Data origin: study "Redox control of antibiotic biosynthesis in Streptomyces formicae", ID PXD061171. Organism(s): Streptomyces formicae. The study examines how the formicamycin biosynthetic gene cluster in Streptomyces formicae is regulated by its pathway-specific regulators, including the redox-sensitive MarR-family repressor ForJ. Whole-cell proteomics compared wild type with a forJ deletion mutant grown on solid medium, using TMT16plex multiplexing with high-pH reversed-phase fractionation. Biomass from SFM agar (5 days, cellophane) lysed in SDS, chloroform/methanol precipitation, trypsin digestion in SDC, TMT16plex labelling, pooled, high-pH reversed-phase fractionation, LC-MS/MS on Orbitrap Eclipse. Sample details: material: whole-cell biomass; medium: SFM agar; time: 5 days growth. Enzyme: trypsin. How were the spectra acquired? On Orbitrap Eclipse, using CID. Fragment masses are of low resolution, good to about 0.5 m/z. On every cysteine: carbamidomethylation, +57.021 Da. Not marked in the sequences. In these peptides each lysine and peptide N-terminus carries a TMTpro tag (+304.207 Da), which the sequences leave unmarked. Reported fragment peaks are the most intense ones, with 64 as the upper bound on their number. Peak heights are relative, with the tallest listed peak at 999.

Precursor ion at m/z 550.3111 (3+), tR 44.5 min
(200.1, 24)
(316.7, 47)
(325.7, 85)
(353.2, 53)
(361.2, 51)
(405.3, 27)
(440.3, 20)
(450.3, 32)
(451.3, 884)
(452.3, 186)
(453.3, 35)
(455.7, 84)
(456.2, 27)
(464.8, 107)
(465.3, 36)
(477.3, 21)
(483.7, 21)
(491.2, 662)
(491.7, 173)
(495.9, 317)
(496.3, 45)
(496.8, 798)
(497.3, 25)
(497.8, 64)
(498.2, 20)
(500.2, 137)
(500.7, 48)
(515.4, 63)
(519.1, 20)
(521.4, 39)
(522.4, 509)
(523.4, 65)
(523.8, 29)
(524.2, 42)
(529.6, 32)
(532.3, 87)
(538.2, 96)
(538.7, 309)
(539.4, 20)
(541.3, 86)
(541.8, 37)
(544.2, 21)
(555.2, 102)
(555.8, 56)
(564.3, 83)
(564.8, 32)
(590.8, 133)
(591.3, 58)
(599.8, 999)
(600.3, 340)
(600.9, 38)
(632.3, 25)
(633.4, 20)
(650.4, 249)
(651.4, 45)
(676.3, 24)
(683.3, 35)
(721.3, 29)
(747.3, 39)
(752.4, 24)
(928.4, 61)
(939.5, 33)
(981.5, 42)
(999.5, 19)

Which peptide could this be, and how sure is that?
1. YSEPFAAGAK (99%)

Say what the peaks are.
599.8 b9++
451.3 y1
491.2 b6-H2O++
522.4 y2
650.4 y4
452.3 y1 isotope
500.2 b6++
590.8 b9-H2O++
464.8 b5++
555.2 b2
325.7 y4++
455.7 b5-H2O++
564.3 b8++
523.4 y2 isotope
928.4 b5
361.2 y5++
651.4 y4 isotope
981.5 b6-H2O
440.3 a1
999.5 b6

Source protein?
Nucleoside ABC transporter, periplasmic nucleoside-binding protein (KY5_1470, A0A291Q4M9), residues 179 to 188.